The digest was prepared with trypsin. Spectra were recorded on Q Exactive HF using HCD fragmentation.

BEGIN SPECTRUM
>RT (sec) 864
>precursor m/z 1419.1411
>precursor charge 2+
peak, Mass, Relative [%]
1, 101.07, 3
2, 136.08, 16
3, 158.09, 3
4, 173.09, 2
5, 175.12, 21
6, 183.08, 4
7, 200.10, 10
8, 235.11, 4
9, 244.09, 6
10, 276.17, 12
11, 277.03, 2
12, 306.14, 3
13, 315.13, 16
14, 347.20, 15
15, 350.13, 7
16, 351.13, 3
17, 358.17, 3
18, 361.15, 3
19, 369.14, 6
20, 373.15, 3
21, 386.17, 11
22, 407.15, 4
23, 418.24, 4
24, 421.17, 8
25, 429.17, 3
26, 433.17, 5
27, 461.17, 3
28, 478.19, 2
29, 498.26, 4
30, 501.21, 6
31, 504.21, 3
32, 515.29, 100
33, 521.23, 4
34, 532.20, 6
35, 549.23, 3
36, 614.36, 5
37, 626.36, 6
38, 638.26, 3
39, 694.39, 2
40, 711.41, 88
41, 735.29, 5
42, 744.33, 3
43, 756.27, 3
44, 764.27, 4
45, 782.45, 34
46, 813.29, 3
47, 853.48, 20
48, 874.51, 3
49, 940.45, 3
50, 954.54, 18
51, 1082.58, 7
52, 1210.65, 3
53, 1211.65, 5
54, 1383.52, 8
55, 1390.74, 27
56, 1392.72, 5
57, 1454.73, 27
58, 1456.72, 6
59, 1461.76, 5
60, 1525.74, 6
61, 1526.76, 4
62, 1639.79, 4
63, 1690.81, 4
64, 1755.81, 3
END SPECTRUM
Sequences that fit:
#1 AQDAYADGYQDNAPM[+15.9949]QQTAAPVPAATR | 0.99
PTMs: oxidation on M15
Theoretical neutral mass: 2836.2722 Da
Bond coverage: 18 of 26
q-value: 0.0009
Neutral mass: 2836.268 Da
Order not fixed by the main ion series: A1-Q2, A6-D7, G8-A13, P14-M15
Assignments: 175.12 (y1) | 276.17 (y2) | 347.20 (y3) | 418.24 (y4) | 515.29 (y5) | 614.36 (y6) | 711.41 (y7) | 782.45 (y8) | 853.48 (y9) | 954.54 (y10) | 1082.58 (y11) | 1210.65 (y12) | 1454.73 (y14) | 200.10 (b2) | 315.13 (b3) | 386.17 (b4) | 549.23 (b5) | 735.29 (b7) | 158.09 (y1-NH3) | 498.26 (y5-NH3) | 694.39 (y7-NH3) | 1390.74 (y14-CH4SO) | 183.08 (b2-NH3) | 369.14 (b4-NH3) | 532.20 (b5-NH3) | 358.17 (a4) | 521.23 (a5) | 173.09 (internal-TA) | 235.11 (internal-AY) | 244.09 (internal-QD) | 306.14 (internal-AYA) | 350.13 (internal-DAY) | 373.15 (internal-PM[+15.9949]Q) | 407.15 (internal-YQD) | 421.17 (internal-DAYA) | 429.17 (internal-QDNA) | 478.19 (internal-QDAY) | 101.07 (imm. Q) | 136.08 (imm. Y) | 1211.65 (y12 isotope)